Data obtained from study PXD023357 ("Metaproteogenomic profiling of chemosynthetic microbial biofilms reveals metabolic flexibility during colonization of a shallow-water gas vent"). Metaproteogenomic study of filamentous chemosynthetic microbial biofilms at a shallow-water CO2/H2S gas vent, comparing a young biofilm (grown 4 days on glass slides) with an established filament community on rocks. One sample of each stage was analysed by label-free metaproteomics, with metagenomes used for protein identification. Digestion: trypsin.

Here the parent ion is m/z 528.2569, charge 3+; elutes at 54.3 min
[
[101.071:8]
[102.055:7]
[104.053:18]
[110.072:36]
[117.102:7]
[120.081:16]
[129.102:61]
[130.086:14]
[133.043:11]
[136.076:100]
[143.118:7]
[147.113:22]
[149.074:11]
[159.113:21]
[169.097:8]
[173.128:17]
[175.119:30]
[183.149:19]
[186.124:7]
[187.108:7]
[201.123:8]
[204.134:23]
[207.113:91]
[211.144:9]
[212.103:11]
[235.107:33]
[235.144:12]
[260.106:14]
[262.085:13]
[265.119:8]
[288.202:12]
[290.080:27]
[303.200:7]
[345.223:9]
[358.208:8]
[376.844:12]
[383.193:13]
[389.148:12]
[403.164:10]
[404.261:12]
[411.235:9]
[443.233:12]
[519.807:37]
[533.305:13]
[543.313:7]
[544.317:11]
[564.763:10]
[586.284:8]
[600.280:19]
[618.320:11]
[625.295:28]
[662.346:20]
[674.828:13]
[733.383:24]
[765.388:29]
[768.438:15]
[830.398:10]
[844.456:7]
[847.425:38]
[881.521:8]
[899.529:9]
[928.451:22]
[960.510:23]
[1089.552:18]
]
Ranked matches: unidentified